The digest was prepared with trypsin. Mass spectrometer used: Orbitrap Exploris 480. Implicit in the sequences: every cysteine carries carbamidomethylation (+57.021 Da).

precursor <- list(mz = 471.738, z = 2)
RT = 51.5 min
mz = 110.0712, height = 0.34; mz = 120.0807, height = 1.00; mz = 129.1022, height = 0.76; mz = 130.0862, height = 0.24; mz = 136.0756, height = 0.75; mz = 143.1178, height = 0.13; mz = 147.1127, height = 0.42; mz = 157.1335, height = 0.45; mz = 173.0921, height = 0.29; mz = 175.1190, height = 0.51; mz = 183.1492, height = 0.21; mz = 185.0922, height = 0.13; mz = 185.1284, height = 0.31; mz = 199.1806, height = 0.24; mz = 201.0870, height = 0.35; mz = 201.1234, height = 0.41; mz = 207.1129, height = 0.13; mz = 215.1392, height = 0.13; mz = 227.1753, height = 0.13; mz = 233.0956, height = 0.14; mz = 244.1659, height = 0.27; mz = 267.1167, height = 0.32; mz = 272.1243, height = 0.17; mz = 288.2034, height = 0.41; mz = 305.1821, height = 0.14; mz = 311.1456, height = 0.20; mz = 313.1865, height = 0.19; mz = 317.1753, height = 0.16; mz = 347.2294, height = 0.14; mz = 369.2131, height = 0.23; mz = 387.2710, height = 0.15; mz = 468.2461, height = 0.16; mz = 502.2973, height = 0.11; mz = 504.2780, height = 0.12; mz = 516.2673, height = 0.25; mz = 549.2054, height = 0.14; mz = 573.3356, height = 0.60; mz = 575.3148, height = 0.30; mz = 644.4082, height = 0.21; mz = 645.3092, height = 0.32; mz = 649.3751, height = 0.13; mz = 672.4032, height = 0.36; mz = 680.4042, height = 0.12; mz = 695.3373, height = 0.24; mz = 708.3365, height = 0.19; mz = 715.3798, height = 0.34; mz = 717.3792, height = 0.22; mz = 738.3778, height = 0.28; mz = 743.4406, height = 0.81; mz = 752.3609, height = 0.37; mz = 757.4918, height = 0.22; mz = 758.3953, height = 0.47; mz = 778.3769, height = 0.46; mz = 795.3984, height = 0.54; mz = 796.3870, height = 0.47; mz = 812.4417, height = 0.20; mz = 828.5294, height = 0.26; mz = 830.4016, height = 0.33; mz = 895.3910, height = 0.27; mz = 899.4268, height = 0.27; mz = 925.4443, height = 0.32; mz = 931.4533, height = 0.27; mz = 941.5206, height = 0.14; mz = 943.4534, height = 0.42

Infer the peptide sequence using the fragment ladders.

Since the precursor at m/z 471.738 has charge 2+, its neutral mass is 941.461 Da.

y series (read from the C-terminus; start 19.018, water plus a proton):
y1 175.1190: +156.1012 = R
y2 288.2034: +113.0844 = L/I
y4 504.2780: +216.0746 = a gap consistent with D + T, or E + S
y5 575.3148: +71.0368 = A
y6 738.3778: +163.0630 = Y
y7 795.3984: +57.0206 = G
Last y ion to whole peptide (MH+): 147.07 = F

Together the steps give FGYA[216.0746 Da]LR, with each open stretch written as its mass. Read L as L or I.

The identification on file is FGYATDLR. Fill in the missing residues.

216.0746 Da is TD, whose residues add up to 216.075.
Its calculated mass is 941.461 Da, and the precursor gives 941.461.

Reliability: 0.99
Assigned peaks: imm(F) = 120.0807, imm(Y) = 136.0756, y1 = 175.1190, y2 = 288.2034, y4 = 504.2780, y5 = 575.3148, y6 = 738.3778, y7-NH3 = 778.3769, y7 = 795.3984